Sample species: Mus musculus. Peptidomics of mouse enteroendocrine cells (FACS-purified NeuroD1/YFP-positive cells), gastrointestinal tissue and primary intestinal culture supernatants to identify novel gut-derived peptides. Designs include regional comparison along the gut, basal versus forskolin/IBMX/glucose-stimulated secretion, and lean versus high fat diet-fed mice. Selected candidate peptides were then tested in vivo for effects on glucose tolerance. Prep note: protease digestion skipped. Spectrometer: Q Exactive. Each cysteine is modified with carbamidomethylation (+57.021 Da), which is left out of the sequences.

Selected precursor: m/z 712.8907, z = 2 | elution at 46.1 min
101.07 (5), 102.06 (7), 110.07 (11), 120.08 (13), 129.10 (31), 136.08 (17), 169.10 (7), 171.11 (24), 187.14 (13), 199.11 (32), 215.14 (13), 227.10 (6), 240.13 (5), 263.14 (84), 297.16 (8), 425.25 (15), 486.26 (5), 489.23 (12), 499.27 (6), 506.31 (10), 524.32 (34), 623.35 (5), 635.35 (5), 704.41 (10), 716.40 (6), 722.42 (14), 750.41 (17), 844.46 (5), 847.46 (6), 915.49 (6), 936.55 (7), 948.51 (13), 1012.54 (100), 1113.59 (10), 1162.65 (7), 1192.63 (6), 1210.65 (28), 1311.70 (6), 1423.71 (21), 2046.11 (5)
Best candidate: ITPTPAQKVPEPF
Confidence: 99%
Modifications: none | Elemental formula: C67H105N15O19 | Precursor error: -3.0 ppm | Explained intensity: 72% | Bonds covered: 9 of 12 | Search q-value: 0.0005 | Protein: Protein phosphatase 1 regulatory subunit 12C (Ppp1r12c, Q3UMT1) | Location: 473-485
Interpreted peaks:
101.07 5 imm. Q
102.06 7 imm. E
110.07 11 n/a
120.08 13 imm. F
129.10 31 n/a
136.08 17 n/a
169.10 7 PA internal
171.11 24 TP-CO internal
187.14 13 a2
199.11 32 TP internal
215.14 13 b2
227.10 6 PE internal
240.13 5 n/a
263.14 84 y2
297.16 8 PAQ internal
425.25 15 PAQK internal
486.26 5 n/a
489.23 12 y4
499.27 6 n/a
506.31 10 n/a
524.32 34 PAQKV internal
623.35 5 PTPAQK internal
635.35 5 n/a
704.41 10 n/a
716.40 6 y6
722.42 14 n/a
750.41 17 n/a
844.46 5 y7
847.46 6 n/a
915.49 6 y8
936.55 7 b9
948.51 13 n/a
1012.54 100 y9
1113.59 10 y10
1162.65 7 b11
1192.63 6 y11-H2O
1210.65 28 y11
1311.70 6 y12
1423.71 21 n/a
2046.11 5 n/a